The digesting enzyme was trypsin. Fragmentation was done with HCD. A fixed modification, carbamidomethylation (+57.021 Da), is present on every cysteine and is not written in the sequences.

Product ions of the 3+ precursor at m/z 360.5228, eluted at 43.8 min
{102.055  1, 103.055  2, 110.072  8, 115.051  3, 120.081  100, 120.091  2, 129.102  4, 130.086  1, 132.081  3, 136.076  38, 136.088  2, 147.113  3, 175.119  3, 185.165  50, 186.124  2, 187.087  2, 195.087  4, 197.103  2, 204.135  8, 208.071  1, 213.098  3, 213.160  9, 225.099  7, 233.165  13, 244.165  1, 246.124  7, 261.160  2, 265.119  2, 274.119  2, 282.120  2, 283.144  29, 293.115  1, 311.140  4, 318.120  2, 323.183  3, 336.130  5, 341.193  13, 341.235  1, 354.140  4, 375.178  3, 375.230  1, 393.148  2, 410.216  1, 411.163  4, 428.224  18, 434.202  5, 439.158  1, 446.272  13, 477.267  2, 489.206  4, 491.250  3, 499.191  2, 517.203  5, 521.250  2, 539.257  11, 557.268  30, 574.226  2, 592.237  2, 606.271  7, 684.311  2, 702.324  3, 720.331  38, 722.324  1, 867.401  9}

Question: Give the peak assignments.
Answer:
147.113,y_1
204.135,y_2
341.193,y_3
428.224,y_4
557.268,y_5
720.331,y_6
867.401,y_7
434.202,y_7^2+
213.160,b_2
129.102,y_1-H2O
130.086,y_1-NH3
186.124,y_2-H2O
323.183,y_3-H2O
410.216,y_4-H2O
539.257,y_5-H2O
702.324,y_6-H2O
185.165,a_2
195.087,HG internal
197.103,SH-CO internal
225.099,SH internal
233.165,IF-CO internal
261.160,IF internal
265.119,YE-CO internal
282.120,SHG internal
283.144,FY-CO internal
293.115,YE internal
311.140,FY internal
336.130,ESH-H2O internal
354.140,ESH internal
411.163,ESHG internal
517.203,YESH internal
102.055,immonium E
110.072,immonium H
120.081,immonium F
136.076,immonium Y

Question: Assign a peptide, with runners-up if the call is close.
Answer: VIFYESHGK (99%)

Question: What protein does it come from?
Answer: Alcohol dehydrogenase 1 (ADH1, P00330, Saccharomyces cerevisiae), residues 10 to 18.

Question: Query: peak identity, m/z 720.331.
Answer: It is y_6 at m/z 720.331: the last 6 residues (YESHGK), charge 1+.

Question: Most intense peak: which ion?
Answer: What appears at m/z 120.081 is immonium F, namely the immonium ion of phenylalanine.